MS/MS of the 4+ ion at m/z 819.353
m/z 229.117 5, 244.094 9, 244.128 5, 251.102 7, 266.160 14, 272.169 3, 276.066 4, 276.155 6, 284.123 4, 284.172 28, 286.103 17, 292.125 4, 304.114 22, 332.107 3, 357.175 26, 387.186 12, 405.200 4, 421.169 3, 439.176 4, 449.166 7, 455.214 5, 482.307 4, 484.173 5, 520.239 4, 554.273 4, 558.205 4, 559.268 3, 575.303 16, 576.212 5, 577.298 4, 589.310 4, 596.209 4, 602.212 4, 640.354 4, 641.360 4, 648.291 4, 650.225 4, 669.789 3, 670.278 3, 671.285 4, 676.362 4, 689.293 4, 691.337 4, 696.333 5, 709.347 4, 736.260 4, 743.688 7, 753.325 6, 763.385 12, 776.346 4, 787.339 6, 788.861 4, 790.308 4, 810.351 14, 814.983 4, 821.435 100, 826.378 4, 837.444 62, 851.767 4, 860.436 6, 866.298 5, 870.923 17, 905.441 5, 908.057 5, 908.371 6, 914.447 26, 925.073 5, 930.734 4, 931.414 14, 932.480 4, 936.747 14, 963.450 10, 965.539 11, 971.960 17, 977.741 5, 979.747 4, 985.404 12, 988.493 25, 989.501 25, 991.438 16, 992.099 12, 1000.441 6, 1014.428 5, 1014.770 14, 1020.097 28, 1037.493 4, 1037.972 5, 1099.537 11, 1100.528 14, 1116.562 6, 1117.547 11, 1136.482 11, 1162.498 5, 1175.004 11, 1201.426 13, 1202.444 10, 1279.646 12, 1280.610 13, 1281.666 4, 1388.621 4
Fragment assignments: y2-18 266.16 | y2 284.17 | b3-18 286.10 | b3 304.11 | int. SED 332.11 | b4-18 449.17 | int. PEEV 455.21 | y4 482.31 | y11^2 640.35 | int. PEEVVH 691.34 | y13^2 763.39 | y21^3 826.38 | y7 837.44 | b15-18^2 866.30 | y15^2 870.92 | y16-18^2 905.44 | b8-18 908.37 | y16^2 914.45 | y24^3 936.75 | y17-17^2 963.45 | y8 965.54 | y17^2 971.96 | y26^3 1020.10 | y18^2 1037.49 | y20^2 1175.00 | b10 1201.43
First choice: SESYSEDKC(+57.02)DMDSTNMDSNLKPEEVVHK, 0.99
Modifications: carbamidomethylation on C9 | Calculated monoisotopic mass: 3273.3748 Da | Protein match: Biorientation of chromosomes in cell division protein 1-like 1 (BOD1L1, Q8NFC6) | Observed mass: 3273.383 Da

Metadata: Origin (species): Homo sapiens. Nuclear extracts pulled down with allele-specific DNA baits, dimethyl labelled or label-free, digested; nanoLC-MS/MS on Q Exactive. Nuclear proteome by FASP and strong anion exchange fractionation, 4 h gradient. Experimental condition: strain: LoVo. Protease for the digest: trypsin. Fragmentation by HCD.